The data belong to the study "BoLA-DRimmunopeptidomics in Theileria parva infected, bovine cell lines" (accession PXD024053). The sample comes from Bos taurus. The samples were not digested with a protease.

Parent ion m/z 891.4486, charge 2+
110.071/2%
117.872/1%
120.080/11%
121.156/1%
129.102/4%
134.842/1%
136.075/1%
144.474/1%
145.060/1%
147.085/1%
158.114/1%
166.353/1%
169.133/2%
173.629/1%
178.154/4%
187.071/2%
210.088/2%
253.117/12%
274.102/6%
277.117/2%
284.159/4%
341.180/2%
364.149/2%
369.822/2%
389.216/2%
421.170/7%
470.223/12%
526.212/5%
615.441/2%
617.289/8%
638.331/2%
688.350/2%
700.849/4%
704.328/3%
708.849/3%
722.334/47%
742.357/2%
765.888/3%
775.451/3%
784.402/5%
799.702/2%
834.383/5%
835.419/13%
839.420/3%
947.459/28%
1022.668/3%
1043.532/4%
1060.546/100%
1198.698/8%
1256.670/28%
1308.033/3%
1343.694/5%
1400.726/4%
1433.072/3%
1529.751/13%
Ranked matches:
- YPKADMQILPVSGEFS, probability 0.99
PTMs: none
Molecular formula: C81H124N18O25S
Calculated mass: 1780.8706 Da
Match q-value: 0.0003
Taxon: Bos taurus
Neutral mass: 1780.883 Da
Residues the ladder does not order: Y1-K3, A4-Q7, P10-V11, F15-S16
Matched peaks: b9 = 1060.546; y7 = 722.334; b8 = 947.459; b11 = 1256.670; b14 = 1529.751; y8 = 835.419; y2 = 253.117; int(PVSGE) = 470.223; F immonium = 120.080; int(PVSGEF) = 617.289; y4-H2O = 421.170; int(SGE) = 274.102; y5 = 526.212; b7 = 834.383; b12 = 1343.694; b13 = 1400.726; int(PVS) = 284.159; b9-NH3 = 1043.532; y7-H2O = 704.328; int(PVSG) = 341.180; b3 = 389.216; y3-H2O = 364.149; int(AD) = 187.071; int(EF) = 277.117; int(SG) = 145.060; Y immonium = 136.075